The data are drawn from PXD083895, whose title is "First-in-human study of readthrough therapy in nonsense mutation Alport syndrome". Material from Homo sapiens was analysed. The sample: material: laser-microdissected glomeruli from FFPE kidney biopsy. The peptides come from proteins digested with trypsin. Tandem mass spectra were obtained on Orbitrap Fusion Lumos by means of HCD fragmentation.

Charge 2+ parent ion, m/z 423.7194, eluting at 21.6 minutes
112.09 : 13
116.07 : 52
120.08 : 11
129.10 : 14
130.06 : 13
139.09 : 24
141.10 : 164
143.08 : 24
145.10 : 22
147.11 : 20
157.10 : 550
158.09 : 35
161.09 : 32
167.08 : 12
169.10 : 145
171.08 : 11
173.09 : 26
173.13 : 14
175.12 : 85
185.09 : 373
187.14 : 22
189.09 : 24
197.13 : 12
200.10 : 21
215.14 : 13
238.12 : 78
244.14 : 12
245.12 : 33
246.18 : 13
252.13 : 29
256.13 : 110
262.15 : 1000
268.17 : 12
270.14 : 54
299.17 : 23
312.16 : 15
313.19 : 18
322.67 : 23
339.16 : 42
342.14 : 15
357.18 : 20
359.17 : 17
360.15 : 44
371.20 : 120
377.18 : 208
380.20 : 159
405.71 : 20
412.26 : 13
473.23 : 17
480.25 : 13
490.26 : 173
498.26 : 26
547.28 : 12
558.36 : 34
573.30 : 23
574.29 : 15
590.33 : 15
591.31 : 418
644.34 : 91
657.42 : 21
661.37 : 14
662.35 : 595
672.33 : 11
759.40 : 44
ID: EVQEVSR [30%]; alternatively SPAIDSTR [20%]
The evidence is split between these peptides.
Observed mass: 845.424 Da
Matched peaks (best match): 112.09 = Imm-R-NH3, 158.09 = y1-NH3, 175.12 = y1, 244.14 = y2-H2O, 245.12 = y2-NH3, 262.15 = y2, 339.16 = b3-H2O, 357.18 = b3, 473.23 = y4-NH3, 490.26 = y4